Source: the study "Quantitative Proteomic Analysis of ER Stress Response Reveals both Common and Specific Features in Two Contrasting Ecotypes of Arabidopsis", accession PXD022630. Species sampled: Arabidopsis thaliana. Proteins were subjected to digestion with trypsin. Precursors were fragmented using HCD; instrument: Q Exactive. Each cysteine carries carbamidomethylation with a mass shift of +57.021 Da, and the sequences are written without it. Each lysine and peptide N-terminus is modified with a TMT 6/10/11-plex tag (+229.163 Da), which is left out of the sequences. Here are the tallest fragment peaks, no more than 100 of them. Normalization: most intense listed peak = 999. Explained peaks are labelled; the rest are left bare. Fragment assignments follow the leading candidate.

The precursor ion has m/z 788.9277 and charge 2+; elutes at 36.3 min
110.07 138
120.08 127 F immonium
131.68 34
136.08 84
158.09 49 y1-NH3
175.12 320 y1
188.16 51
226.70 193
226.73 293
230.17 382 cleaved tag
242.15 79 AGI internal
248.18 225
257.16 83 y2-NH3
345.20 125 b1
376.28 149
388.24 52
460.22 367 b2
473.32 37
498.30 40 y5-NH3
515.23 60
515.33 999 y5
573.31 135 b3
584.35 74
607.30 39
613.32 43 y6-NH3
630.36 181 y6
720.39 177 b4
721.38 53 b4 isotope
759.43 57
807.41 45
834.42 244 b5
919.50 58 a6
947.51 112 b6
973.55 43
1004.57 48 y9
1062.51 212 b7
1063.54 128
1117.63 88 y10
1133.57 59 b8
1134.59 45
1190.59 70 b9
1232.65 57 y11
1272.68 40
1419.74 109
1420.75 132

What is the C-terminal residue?
Arginine, R.

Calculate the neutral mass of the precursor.
Applying (m/z − 1.00728) × 2 yields 1575.841 Da.

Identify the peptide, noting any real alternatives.
DDLFNIN[+0.9840]AGIVR, high, 99%

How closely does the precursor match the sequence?
-3.2 ppm, based on a calculated m/z of 788.9303.

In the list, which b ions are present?
b1, b2, b3, b4, b5, b6, b7, b8 and b9.

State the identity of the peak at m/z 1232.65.
The ion y11 gives the peak at m/z 1232.65; it corresponds to the last 11 residues (DLFNINAGIVR), charge 1+.